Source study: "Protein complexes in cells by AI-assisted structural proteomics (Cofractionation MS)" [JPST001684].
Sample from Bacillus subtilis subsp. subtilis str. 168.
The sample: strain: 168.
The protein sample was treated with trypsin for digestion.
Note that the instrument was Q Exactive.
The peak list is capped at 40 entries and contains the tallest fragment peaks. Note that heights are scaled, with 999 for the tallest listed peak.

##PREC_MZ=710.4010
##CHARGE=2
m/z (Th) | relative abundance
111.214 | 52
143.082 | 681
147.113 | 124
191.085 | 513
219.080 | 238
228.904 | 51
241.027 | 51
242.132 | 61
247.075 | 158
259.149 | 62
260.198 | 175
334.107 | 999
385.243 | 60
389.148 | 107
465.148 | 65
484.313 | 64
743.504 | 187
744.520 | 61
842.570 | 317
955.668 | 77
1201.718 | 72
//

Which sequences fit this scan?
SMDMIVSILAVLK
Probability: 99%

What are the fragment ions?
334.107 = b3+ | 191.085 = a2+ | 842.570 = y8+ | 219.080 = b2+ | 743.504 = y7+ | 260.198 = y2+ | 247.075 = internal MD | 147.113 = y1+ | 1201.718 = y11+ | 465.148 = b4+ | 385.243 = internal SILA

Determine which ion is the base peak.
Ion: b3+. m/z: 334.107. Corresponds to the first 3 residues (SMD), charge 1+.